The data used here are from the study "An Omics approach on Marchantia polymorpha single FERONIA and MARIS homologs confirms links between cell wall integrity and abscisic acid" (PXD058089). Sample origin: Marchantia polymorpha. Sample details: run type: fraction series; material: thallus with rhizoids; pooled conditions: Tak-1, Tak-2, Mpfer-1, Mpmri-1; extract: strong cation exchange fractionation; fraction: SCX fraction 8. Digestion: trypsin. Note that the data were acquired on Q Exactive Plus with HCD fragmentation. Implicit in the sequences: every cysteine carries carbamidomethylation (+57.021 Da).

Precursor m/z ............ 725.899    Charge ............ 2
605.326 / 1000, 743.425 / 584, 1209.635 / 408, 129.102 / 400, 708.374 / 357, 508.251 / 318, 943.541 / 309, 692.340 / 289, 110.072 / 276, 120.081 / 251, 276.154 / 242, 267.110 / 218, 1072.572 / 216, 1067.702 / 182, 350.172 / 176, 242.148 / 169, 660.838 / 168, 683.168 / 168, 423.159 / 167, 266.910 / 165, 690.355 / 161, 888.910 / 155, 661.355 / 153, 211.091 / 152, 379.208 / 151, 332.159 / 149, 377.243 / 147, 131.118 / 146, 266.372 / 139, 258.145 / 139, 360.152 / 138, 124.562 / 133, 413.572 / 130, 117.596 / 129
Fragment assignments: 110.072 imm. H, 129.102 y1-H2O, 242.148 b2, 258.145 y2-H2O, 267.110 HE internal, 276.154 y2, 379.208 b3, 508.251 b4, 605.326 y10^2+, 660.838 y11-NH3^2+, 690.355 b6-H2O, 708.374 b6, 743.425 y6, 943.541 y8, 1072.572 y9, 1209.635 y10
Proposed peptides:
1. IQHESIPLKEEK (strong)
PTMs: none
Intensity explained: 63%
Backbone bonds with an ion: 5 of 11
Source protein: Proton pump-interactor 1 (AXG93_4280s1100, A0A176WN40)
Neutral mass: 1449.783 Da
Order not shown by the fragments: I1-Q2, S5-I6, P7-E10, E11-K12